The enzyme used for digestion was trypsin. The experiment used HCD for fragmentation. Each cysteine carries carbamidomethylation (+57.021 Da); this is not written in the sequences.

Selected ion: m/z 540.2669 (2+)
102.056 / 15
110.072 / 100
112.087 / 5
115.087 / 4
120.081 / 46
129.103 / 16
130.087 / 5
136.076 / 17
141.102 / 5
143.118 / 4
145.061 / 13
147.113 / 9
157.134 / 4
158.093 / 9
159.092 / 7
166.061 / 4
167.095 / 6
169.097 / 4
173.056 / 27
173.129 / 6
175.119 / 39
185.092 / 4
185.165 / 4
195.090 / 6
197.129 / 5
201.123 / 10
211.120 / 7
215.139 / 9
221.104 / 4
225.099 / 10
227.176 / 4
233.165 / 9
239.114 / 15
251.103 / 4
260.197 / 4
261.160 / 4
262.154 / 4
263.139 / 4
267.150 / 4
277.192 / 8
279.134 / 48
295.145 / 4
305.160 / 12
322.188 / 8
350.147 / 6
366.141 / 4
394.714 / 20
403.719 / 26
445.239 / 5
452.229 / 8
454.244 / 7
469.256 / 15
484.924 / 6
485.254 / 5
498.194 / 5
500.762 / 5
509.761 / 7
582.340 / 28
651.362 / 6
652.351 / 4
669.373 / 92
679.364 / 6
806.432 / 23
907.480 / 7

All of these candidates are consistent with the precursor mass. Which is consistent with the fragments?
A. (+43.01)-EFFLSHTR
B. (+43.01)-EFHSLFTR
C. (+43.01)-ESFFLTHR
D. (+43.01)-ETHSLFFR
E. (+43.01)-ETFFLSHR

D, (+43.01)-ETHSLFFR.

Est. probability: 0.99
Ions assigned: immonium E = 102.06 | immonium H = 110.07 | immonium R-NH3 = 112.09 | immonium F = 120.08 | a1 = 145.06 | y1-NH3 = 158.09 | b1 = 173.06 | internal-SL-CO = 173.13 | y1 = 175.12 | internal-SL = 201.12 | internal-TH-CO = 211.12 | internal-TH-H2O = 221.10 | internal-HS = 225.10 | internal-LF-CO = 233.17 | internal-TH = 239.11 | internal-LF = 261.16 | internal-FF-CO = 267.15 | internal-FF = 295.15 | y2-NH3 = 305.16 | y2 = 322.19 | y6-H2O++ = 394.71 | y6++ = 403.72 | y7-H2O++ = 445.24 | y3-NH3 = 452.23 | y7++ = 454.24 | y3 = 469.26 | internal-HSLF = 485.25 | b4 = 498.19 | y4 = 582.34 | y5-H2O = 651.36 | y5-NH3 = 652.35 | y5 = 669.37 | y6 = 806.43 | y7 = 907.48